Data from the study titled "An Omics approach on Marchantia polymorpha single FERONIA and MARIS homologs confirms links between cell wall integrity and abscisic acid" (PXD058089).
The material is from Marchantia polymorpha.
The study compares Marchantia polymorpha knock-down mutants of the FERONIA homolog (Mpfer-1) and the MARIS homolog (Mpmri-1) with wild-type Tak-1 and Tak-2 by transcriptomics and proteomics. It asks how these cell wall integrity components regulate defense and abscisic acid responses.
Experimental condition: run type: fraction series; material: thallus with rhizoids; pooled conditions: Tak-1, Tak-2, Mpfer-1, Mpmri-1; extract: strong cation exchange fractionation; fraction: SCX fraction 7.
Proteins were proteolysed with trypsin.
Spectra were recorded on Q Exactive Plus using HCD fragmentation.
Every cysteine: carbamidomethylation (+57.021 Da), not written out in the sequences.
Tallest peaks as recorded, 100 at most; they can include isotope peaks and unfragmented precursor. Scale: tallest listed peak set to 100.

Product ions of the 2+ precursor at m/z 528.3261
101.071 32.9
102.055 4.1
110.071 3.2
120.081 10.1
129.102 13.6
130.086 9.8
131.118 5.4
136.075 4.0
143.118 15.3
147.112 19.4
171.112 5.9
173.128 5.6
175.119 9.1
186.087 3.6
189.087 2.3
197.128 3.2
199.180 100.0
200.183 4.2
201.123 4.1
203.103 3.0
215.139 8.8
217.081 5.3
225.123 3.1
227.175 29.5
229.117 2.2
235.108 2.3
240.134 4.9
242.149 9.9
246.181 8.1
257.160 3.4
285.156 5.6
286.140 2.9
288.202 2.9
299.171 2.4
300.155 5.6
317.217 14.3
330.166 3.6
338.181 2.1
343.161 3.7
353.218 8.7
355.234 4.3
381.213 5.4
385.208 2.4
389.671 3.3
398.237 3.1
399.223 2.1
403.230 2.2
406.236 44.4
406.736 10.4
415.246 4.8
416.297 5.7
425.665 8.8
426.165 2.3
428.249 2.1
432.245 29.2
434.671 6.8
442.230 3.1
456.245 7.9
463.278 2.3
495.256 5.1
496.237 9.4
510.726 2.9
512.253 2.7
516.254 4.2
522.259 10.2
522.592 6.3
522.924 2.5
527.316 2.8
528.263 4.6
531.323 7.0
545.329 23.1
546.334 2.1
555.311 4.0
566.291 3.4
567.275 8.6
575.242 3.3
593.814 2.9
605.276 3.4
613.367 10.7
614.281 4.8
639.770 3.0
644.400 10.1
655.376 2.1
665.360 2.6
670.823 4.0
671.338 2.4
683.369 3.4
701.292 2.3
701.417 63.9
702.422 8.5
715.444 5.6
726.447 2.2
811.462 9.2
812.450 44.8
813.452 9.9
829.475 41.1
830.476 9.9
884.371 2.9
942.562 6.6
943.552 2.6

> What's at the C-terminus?
That is lysine (K).

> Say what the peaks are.
147.112 y1+ +K
246.181 y2+ +V
317.217 y3+ +A
432.245 y4+ +D
545.329 y5+ +I
644.400 y6+ +V
701.417 y7+ +G
829.475 y8+ +Q
415.246 y8++
942.562 y9+ +L
227.175 b2+ +LL
355.234 b3+ +Q
129.102 y1-H2O+
130.086 y1-NH3+
811.462 y8-H2O+
812.450 y8-NH3+
406.236 y8-H2O++
199.180 a2+
143.118 int(AV-CO)
171.112 int(AV)
186.087 int(QG)
201.123 int(ID-CO)
229.117 int(ID)
242.149 int(LQ)
285.156 int(QGV)
286.140 int(DAV)
299.171 int(LQG)
300.155 int(IDA)
385.208 int(GVID)
398.237 int(LQGV)
399.223 int(VIDA)
101.071 imm Q
200.183 a2+ iso1
406.736 y8-H2O++ iso1
546.334 y5+ iso1
702.422 y7+ iso1
813.452 y8-NH3+ iso1
830.476 y8+ iso1

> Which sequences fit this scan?
LLQGVIDAVK
ID confidence: 0.99
Alternative assignments: none close